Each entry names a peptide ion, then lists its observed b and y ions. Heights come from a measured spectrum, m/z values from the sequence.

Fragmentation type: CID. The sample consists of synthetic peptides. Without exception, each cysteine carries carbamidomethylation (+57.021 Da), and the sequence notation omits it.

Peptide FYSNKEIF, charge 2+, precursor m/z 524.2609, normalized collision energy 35
166.086,27 "y(1)"
279.170,7 "y(2)"
311.139,27 "b(2)"
385.179,2 "b(6)²⁺"
398.171,3 "b(3)"
441.721,17 "b(7)²⁺"
450.727,2 "y(7)²⁺"
536.308,2 "y(4)"
640.309,2 "b(5)"
650.351,4 "y(5)"
737.383,79 "y(6)"
769.352,21 "b(6)"
882.436,100 "b(7)"
900.446,4 "y(7)"

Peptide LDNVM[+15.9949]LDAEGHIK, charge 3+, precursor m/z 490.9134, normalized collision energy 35
229.118,13 "b(2)"
260.197,2 "y(2)"
327.682,9 "y(6)²⁺"
343.161,2 "b(3)"
385.196,3 "y(7)²⁺"
397.256,2 "y(3)"
442.230,10 "b(4)"
454.277,9 "y(4)"
515.255,13 "y(9)²⁺"
564.790,13 "y(10)²⁺"
583.320,8 "y(5)"
589.265,14 "b(5)"
606.272,3 "b(11)²⁺"
621.811,100 "y(11)²⁺"
654.357,12 "y(6)"
662.814,3 "b(12)²⁺"
679.324,71 "y(12)²⁺"
702.349,2 "b(6)"
769.384,7 "y(7)"
817.376,4 "b(7)"
882.468,4 "y(8)"
1029.503,2 "y(9)"

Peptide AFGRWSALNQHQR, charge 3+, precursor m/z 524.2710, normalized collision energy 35
175.119,12 "y(1)"
219.113,6 "b(2)"
220.622,10 "y(3)²⁺"
276.134,21 "b(3)"
284.651,3 "y(4)²⁺"
303.178,65 "y(2)"
341.673,32 "y(5)²⁺"
353.177,3 "b(6)²⁺"
388.696,10 "b(7)²⁺"
398.215,25 "y(6)²⁺"
432.235,14 "b(4)"
433.733,8 "y(7)²⁺"
440.236,97 "y(3)"
445.238,12 "b(8)²⁺"
477.249,6 "y(8)²⁺"
502.259,22 "b(9)²⁺"
566.288,18 "b(10)²⁺"
568.295,49 "y(4)"
570.289,10 "y(9)²⁺"
618.315,7 "b(5)"
634.818,46 "b(11)²⁺"
648.339,7 "y(10)²⁺"
676.850,99 "y(11)²⁺"
682.338,100 "y(5)"
698.847,32 "b(12)²⁺"
705.347,12 "b(6)"
750.384,31 "y(12)²⁺"
776.384,71 "b(7)"
795.422,12 "y(6)"
866.459,3 "y(7)"
889.468,42 "b(8)"
1003.511,10 "b(9)"
1131.569,11 "b(10)"

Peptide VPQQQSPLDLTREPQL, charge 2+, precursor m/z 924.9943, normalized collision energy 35
325.187,2 "b(3)"
357.213,19 "y(3)"
453.246,5 "b(4)"
486.256,3 "y(4)"
581.304,13 "b(5)"
591.330,5 "y(10)²⁺"
634.846,1 "y(11)²⁺"
642.357,23 "y(5)"
668.336,15 "b(6)"
682.370,3 "b(12)²⁺"
743.405,32 "y(6)"
746.891,12 "b(13)²⁺"
762.904,3 "y(13)²⁺"
765.389,2 "b(7)"
795.418,10 "b(14)²⁺"
826.934,10 "y(14)²⁺"
856.489,52 "y(7)"
859.447,31 "b(15)²⁺"
875.460,100 "y(15)²⁺"
878.473,9 "b(8)"
971.516,19 "y(8)"
993.500,29 "b(9)"
1084.600,3 "y(9)"
1106.584,8 "b(10)"
1181.652,79 "y(10)"
1207.632,6 "b(11)"
1268.684,56 "y(11)"
1363.733,15 "b(12)"
1396.743,12 "y(12)"
1492.775,51 "b(13)"
1524.802,7 "y(13)"
1652.860,5 "y(14)"